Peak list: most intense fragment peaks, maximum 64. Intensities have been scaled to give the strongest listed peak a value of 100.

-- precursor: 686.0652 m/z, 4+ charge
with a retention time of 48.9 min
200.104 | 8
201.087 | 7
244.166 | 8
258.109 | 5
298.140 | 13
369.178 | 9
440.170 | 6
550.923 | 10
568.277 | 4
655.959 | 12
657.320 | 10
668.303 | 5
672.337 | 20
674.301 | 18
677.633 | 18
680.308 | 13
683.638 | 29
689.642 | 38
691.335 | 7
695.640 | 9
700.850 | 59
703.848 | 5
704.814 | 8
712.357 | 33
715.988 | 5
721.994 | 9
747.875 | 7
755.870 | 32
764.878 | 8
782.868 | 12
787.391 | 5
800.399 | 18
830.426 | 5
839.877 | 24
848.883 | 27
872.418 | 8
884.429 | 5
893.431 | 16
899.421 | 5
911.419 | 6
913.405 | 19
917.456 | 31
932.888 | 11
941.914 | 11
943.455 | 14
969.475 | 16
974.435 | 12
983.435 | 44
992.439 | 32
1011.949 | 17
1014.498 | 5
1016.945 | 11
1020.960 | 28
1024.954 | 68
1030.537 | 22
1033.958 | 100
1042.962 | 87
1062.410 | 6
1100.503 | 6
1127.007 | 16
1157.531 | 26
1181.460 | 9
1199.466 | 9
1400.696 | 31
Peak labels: 657.320 is y7, 1062.410 is b9, 1199.466 is b10 +H, 848.883 is b15^2, 913.405 is b16^2 +E, 941.914 is b17^2 +G, 992.439 is b18^2 +T, 1042.962 is b19^2 +T, 695.640 is b19^3, 1127.007 is b21^2 +PA, 200.104 is y2-H2O, 201.087 is y2-NH3, 1181.460 is b10-H2O, 704.814 is b12-H2O^2, 839.877 is b15-H2O^2, 983.435 is b18-H2O^2, 1033.958 is b19-H2O^2, 298.140 is internal PAE, 369.178 is internal PAEA
Top hit: EC[Carbamidomethyl]EGEKAEEHKVNGVEGTTPAEAAQA
Probability: 0.90
Competing matches: none found
Elemental formula: C111H177N33O46S; Monoisotopic mass: 2740.2246 Da; Cleavages seen: 8 of 25; Source protein: CS domain protein (BN1205_059010, B9QQK5); Position in protein: 207-232; Organism: Toxoplasma gondii; Neutral mass: 2740.232 Da; Residues the ladder does not order: E1-E9, K11-V15, P20-A21, E22-A26

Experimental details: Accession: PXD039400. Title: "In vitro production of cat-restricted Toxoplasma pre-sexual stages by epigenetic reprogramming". Species listed for the study: Homo sapiens and Toxoplasma gondii RH. Sample details: strain: RH AP2XII-1 mAID / AP2XI-2 mAID; material: infected human foreskin fibroblast cells; genotype: AP2XII-1 and AP2XI-2 conditional double knockdown (auxin-inducible degron); treatment: indole-3-acetic acid (AP2 depletion); time: 48 h; medium: DMEM with 10% fetal bovine serum. Protease used: trypsin. Run on Q Exactive HF.